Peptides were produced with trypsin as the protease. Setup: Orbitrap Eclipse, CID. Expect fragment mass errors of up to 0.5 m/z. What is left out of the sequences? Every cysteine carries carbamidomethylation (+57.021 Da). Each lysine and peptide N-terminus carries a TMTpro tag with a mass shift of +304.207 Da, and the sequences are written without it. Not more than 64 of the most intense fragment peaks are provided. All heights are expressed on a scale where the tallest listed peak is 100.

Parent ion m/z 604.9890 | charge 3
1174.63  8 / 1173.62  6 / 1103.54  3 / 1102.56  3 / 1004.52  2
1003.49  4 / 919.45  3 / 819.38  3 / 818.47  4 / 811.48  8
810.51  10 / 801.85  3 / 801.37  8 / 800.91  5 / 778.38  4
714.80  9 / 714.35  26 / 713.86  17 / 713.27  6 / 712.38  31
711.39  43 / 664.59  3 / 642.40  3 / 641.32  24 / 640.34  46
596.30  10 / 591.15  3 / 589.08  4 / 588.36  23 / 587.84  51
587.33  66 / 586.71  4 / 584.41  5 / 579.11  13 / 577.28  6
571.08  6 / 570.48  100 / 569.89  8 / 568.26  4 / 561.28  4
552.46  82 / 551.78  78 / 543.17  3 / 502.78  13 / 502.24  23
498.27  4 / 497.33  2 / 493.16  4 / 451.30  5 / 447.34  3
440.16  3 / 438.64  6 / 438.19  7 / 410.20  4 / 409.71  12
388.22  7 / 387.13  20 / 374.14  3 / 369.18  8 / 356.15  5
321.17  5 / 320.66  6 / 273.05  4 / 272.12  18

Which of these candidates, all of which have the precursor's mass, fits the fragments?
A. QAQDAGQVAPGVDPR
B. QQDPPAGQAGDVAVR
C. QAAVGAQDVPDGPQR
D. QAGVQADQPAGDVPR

QAQDAGQVAPGVDPR, listed as A. Number of matched b and y ions: 14 for A, 1 for B, 1 for C and 7 for D.

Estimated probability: 99%
Ion assignments:
272.12,y2
356.15,y7++
369.18,y3-H2O
387.13,y3
388.22,y3 iso1
409.71,b5++
498.27,y10++
502.24,b7++
551.78,b8++
587.33,b9++
640.34,y6
641.32,y6 iso1
664.59,b11++
711.39,y7
714.35,b12++
801.37,b5-NH3
810.51,y8
818.47,b5
1003.49,b7
1004.52,b7 iso1
1102.56,b8
1173.62,b9